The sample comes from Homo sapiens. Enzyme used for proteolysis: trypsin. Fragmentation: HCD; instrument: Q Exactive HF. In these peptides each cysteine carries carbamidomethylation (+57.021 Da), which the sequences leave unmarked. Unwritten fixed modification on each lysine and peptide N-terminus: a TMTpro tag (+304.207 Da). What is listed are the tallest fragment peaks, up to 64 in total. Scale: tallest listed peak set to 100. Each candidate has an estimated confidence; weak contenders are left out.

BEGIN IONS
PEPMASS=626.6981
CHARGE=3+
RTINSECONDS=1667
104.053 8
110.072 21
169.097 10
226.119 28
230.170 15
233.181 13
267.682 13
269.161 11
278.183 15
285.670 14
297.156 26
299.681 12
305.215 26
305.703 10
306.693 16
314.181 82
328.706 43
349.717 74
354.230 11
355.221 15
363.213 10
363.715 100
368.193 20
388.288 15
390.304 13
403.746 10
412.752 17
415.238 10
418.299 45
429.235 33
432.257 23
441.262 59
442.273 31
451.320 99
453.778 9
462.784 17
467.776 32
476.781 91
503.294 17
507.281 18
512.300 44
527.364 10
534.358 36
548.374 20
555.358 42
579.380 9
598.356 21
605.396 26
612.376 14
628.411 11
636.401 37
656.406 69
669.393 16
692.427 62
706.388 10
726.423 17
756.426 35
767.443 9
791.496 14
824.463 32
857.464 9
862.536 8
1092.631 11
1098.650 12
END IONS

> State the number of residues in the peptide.
Length: 13 residues.

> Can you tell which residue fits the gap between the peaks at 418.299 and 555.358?
gap=137.059; residue=histidine (H); residue mass=137.059

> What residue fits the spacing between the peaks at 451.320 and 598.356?
The interval measures 147.036 and matches methionine (M) with oxidation, residue mass 147.035.

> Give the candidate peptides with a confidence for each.
- IHTPAGAAVSAM(ox)K (confidence 99%)

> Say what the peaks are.
451.320 is y1 | 598.356 is y2 | 299.681 is y2^2 | 669.393 is y3 | 756.426 is y4 | 418.299 is b1 | 555.358 is b2 | 278.183 is b2^2 | 656.406 is b3 | 328.706 is b3^2 | 412.752 is b5^2 | 441.262 is b6^2 | 476.781 is b7^2 | 512.300 is b8^2 | 534.358 is y2-CH4SO | 267.682 is y2-CH4SO^2 | 605.396 is y3-CH4SO | 692.427 is y4-CH4SO | 791.496 is y5-CH4SO | 862.536 is y6-CH4SO | 403.746 is b5-H2O^2 | 432.257 is b6-H2O^2 | 467.776 is b7-H2O^2 | 503.294 is b8-H2O^2 | 390.304 is a1 | 527.364 is a2 | 628.411 is a3 | 169.097 is PA internal | 226.119 is PAG internal | 297.156 is PAGA internal | 368.193 is PAGAA internal | 104.053 is imm. M | 110.072 is imm. H | 305.215 is intact tag

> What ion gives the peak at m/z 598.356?
m/z 598.356 = y2; the last 2 residues (MK), charge 1+.

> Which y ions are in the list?
y1, y2, y3 and y4.

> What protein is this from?
Alpha-adducin (ADD1, P35611), residues 240 to 252.